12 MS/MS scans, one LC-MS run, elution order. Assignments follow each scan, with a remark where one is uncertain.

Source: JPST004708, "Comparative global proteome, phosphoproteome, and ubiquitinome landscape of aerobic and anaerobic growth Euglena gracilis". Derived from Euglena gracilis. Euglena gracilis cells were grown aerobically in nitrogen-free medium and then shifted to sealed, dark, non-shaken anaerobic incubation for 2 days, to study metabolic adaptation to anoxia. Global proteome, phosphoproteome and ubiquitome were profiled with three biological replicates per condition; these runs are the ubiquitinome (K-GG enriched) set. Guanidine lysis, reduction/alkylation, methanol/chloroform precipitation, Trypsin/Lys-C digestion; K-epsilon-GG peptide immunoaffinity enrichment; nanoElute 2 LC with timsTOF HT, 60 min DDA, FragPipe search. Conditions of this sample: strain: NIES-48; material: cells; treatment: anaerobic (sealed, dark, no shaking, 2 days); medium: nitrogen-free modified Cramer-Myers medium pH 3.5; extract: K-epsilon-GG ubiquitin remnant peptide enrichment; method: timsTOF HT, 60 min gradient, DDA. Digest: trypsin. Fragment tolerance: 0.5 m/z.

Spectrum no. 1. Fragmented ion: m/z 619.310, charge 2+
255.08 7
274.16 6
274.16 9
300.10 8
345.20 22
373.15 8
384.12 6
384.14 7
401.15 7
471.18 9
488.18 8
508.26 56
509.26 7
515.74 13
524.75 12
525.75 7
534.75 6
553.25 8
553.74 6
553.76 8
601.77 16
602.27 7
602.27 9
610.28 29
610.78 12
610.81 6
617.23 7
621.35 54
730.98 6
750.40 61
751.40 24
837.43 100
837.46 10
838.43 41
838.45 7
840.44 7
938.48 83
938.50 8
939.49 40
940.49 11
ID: GGGQTSQ[Deamidated]LYAVR
Estimated confidence: 99%
Monoisotopic mass: 1236.6099 Da; Backbone bonds with an ion: 7 of 11
Fragment ions:
274.16  y2
345.20  y3
508.26  y4
621.35  y5
750.40  y6
837.43  y7
938.48  y8
300.10  b4
401.15  b5
488.18  b6
617.23  b7
524.75  y9-H2O++
553.25  y10-H2O++
384.14  b5-NH3
471.18  b6-NH3
373.15  a5
610.28  p-H2O++
509.26  y4 isotope
751.40  y6 isotope

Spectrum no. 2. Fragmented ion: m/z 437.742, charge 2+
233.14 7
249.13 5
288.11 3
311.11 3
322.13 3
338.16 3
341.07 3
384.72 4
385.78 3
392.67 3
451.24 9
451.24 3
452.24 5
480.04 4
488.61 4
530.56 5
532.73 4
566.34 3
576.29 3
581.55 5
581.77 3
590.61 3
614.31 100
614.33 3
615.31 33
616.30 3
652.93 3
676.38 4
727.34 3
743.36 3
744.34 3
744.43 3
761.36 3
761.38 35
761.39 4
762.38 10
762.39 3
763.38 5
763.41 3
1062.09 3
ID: EEVNAALK at M+1
Estimated confidence: 80%
Fragment ions:
744.43  y7
614.31  b6

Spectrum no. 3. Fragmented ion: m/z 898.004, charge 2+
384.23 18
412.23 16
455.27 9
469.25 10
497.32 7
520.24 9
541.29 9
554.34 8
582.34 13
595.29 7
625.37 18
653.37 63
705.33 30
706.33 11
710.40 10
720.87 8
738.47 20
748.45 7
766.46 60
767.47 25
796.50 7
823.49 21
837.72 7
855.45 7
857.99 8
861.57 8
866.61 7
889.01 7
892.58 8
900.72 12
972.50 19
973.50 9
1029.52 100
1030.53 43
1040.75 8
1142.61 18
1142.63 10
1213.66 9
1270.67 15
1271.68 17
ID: GLAIGLGAIGPGIGQGTASGK
Estimated confidence: 90%
Monoisotopic mass: 1793.9999 Da; Backbone bonds with an ion: 9 of 20
Fragment ions:
520.24  y6
705.33  y8
972.50  y11
1029.52  y12
1142.61  y13
1213.66  y14
1270.67  y15
720.87  y17++
412.23  b5
582.34  b7
653.37  b8
766.46  b9
823.49  b10
748.45  b9-H2O
384.23  a5
497.32  a6
554.34  a7
625.37  a8
738.47  a9
892.58  a11
889.01  p-H2O++
706.33  y8 isotope
767.47  b9 isotope
973.50  y11 isotope
1030.53  y12 isotope

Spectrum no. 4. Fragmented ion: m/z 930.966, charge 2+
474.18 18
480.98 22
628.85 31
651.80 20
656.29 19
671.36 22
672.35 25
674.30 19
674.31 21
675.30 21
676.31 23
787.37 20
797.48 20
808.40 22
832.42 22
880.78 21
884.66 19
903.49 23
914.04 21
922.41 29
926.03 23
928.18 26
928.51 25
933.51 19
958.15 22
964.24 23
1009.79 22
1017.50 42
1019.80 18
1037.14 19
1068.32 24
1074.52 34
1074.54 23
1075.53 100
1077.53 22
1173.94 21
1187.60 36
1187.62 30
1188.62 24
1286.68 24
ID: TVNQ[Deamidated]MVIGGAM[Oxidation]AYTFLK
Estimated confidence: 45%
Could also be: TVN[Deamidated]QMVIGGAM[Oxidation]AYTFLK, probability 40%
Fragment ions for the first candidate:
671.36  y5
480.98  y8++
1017.50  y9
1074.52  y10
1187.60  y11
1286.68  y12
674.31  b6
787.37  b7
656.29  b6-H2O

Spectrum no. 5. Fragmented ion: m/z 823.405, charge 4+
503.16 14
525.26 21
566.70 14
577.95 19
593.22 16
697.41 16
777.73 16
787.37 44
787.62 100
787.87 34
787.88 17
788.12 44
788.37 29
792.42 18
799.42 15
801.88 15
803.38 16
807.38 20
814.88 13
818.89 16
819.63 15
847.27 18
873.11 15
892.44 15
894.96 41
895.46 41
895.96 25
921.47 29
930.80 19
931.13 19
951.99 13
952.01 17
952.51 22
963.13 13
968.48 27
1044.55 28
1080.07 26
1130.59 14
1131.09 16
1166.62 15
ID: SGPM[Oxidation]NN[Deamidated]GDGIATAWLGHAVFIDKEGNSLFVR
Estimated confidence: 55%
Could also be: SGPM[Oxidation]NNGDGIATAWLGHAVFIDKEGNSLFVR at M+1, probability 15%; SGPM[Oxidation]N[Deamidated]NGDGIATAWLGHAVFIDKEGNSLFVR, probability 10%
Fragment ions for the first candidate:
792.42  y7
921.47  y8
525.26  y9++
894.96  y16++
1044.55  y18++
1080.07  y19++
1131.09  y20++
873.11  y24+++
968.48  y27+++
503.16  b5
847.27  b9

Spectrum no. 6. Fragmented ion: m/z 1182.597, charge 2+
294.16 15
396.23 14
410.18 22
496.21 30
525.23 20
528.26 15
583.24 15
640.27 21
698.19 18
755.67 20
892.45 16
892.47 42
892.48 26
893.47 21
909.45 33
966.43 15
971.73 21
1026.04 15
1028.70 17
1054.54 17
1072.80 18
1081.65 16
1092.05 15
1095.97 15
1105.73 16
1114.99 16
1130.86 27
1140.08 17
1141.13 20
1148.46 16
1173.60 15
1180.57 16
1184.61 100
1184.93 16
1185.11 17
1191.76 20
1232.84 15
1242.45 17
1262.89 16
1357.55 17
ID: AADGPLN[Deamidated]GVLGYTELPLVSSDFK
Estimated confidence: 85%
Monoisotopic mass: 2363.1897 Da; Backbone bonds with an ion: 9 of 22
Fragment ions:
294.16  y2
496.21  y4
583.24  y5
892.47  y8
1054.54  y20++
525.23  b6
640.27  b7
909.45  b10
966.43  b11
1173.60  p-H2O++

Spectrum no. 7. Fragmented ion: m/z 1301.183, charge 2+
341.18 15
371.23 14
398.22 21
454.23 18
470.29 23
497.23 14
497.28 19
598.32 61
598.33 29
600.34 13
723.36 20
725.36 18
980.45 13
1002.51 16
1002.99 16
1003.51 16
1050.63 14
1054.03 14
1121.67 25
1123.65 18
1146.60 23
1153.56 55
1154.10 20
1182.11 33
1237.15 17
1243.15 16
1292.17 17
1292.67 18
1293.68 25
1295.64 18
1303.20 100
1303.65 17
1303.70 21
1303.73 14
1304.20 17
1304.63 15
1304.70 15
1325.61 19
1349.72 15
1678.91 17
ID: GALGVVTPELLAGNGVPFGEGAVWYK
Estimated confidence: 90%
Monoisotopic mass: 2600.3639 Da; Backbone bonds with an ion: 9 of 25
Fragment ions:
723.36  y6
1153.56  y10
1002.51  y19++
1237.15  y24++
398.22  b5
497.28  b6
598.32  b7
1050.63  b11
1121.67  b12
1349.72  b15
1292.17  p-H2O++

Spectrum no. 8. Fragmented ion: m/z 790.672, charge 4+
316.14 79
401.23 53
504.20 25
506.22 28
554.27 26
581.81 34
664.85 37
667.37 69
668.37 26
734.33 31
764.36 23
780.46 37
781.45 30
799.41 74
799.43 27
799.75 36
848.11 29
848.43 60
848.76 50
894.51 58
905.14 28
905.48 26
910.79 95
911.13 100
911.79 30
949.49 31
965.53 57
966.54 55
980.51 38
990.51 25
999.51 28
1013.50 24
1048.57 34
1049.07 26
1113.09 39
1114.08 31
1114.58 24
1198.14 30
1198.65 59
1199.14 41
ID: LAMIGMFGLEVQNHVTAQGPVANLIEHLR at M+1
Estimated confidence: 75%
Fragment ions:
554.27  y4
667.37  y5
780.46  y6
894.51  y7
965.53  y8
1048.57  y19++
1113.09  y20++
1198.14  y22++
799.41  y22+++
848.43  y23+++
911.13  y25+++
316.14  b3
764.36  b7
905.14  y25-H2O+++ or y25-NH3+++
999.51  b19++ or y18++
668.37  y5 isotope

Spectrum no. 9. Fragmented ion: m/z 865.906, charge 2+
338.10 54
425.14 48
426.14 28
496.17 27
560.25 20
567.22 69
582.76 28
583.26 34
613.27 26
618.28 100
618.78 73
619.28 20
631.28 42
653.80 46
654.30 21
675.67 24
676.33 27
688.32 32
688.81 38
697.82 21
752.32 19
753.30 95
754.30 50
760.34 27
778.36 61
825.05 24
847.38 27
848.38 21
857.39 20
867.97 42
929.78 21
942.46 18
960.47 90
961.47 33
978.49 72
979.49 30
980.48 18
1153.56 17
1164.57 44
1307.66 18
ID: TGAGATTAFSIWAASFGN[Deamidated]
Estimated confidence: 85%
Monoisotopic mass: 1729.7948 Da; Backbone bonds with an ion: 8 of 17
Fragment ions:
338.10  y3
425.14  y4
496.17  y5
567.22  y6
753.30  y7
560.25  b7
631.28  b8
778.36  b9
978.49  b11
1164.57  b12
1153.56  y11-H2O
613.27  b8-H2O
760.34  b9-H2O
847.38  b10-H2O
960.47  b11-H2O
754.30  y7 isotope
961.47  b11-H2O isotope
979.49  b11 isotope

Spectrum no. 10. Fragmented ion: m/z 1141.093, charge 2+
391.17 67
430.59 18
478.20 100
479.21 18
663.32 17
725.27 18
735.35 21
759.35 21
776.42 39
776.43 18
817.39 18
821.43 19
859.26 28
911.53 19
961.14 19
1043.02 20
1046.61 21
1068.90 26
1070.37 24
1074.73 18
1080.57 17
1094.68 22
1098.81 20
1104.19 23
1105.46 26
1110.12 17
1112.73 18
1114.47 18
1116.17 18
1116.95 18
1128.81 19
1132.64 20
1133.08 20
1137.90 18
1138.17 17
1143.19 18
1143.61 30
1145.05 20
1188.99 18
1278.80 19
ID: unassigned

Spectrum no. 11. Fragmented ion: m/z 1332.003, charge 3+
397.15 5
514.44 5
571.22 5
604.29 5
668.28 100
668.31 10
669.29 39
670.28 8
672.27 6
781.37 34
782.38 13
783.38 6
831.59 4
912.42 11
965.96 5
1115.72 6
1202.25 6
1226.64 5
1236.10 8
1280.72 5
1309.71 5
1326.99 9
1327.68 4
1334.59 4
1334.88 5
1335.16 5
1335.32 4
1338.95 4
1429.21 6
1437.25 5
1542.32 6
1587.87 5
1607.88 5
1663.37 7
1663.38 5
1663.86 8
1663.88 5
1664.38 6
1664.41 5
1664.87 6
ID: EMQSEAGAAGALHGALAAGAIATTFTASQGLLLMIPNM[Oxidation]YK at M+1
Estimated confidence: 50%
Could also be: EMQSEAGAAGALHGALAAGAIATTFTASQGLLLMIPN[Deamidated]M[Oxidation]YK, probability 5%
Fragment ions for the first candidate:
571.22  y4
668.28  y5
781.37  y6
912.42  y7
1236.10  b27++
1663.37  b35++
965.96  b22-H2O++
1226.64  b27-H2O++
782.38  y6 isotope

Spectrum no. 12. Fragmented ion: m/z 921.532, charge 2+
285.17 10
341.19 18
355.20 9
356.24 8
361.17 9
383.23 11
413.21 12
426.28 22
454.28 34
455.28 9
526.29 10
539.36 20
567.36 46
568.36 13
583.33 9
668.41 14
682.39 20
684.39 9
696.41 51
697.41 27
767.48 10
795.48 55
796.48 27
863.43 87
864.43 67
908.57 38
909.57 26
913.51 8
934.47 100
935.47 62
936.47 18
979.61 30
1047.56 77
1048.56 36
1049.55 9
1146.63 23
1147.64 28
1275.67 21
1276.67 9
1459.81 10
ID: LGLVALQ[Deamidated]VIAPLEYWR
Estimated confidence: 99%
Monoisotopic mass: 1841.0451 Da; Backbone bonds with an ion: 8 of 15
Fragment ions:
361.17  y2
863.43  y6
934.47  y7
1047.56  y8
1146.63  y9
1275.67  y10
1459.81  y12
383.23  b4
454.28  b5
567.36  b6
696.41  b7
795.48  b8
908.57  b9
979.61  b10
355.20  a4
426.28  a5
539.36  a6
668.41  a7
767.48  a8
913.51  p-NH3++
455.28  b5 isotope
568.36  b6 isotope
697.41  b7 isotope
796.48  b8 isotope
909.57  b9 isotope
935.47  y7 isotope
1048.56  y8 isotope
1276.67  y10 isotope